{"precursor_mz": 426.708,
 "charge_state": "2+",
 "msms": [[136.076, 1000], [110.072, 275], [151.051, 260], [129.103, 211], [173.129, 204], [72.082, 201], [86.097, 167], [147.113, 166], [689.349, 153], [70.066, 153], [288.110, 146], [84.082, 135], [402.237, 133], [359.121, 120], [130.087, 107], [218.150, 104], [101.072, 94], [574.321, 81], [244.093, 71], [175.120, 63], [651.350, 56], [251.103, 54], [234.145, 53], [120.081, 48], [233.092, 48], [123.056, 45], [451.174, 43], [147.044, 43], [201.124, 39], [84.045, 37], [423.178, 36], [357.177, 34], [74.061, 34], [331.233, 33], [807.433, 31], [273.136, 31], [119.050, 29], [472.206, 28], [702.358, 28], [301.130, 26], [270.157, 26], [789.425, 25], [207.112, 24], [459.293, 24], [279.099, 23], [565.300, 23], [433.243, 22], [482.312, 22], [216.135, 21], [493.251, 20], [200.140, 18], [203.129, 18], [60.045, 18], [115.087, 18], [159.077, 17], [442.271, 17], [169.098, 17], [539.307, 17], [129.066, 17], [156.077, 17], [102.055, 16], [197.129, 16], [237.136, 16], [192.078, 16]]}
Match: YDDQIAK (confidence 99%)
Molecular formula: C37H57N9O14 | Calculated monoisotopic mass: 851.4025 Da | Cleavages seen: 6 of 6 | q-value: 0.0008 | Source protein: Aspartokinase (ask1, A0ABY3Z3I3) | Protein positions: 341-347 | Species: Streptomyces rimosus
Matched peaks: y1 = 147.11; y2 = 218.15; y3 = 331.23; y4 = 459.29; y5 = 574.32; y6 = 689.35; b2 = 279.10; y1-H2O = 129.10; y1-NH3 = 130.09; y2-H2O = 200.14; y2-NH3 = 201.12; y4-NH3 = 442.27; a2 = 251.10; internal DQI = 357.18; internal DDQ = 359.12; internal DDQI = 472.21; Imm-Q-NH3 = 84.05; Imm-K-NH3 = 84.08; Imm-L/I = 86.10; Imm-Q = 101.07; Imm-Y = 136.08

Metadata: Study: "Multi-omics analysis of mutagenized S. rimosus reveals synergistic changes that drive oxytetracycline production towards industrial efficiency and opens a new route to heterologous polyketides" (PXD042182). This sample is of Streptomyces rimosus subsp. rimosus origin. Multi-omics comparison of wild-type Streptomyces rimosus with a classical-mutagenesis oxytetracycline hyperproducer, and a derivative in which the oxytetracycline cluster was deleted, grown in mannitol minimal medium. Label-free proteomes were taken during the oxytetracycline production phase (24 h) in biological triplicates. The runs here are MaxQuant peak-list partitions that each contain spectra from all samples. Experimental condition: material: cells. Cleavage enzyme: trypsin. The instrument used was Q Exactive HF. The peak lists were processed by MaxQuant, which moves fragments of known charge to their 1+ m/z.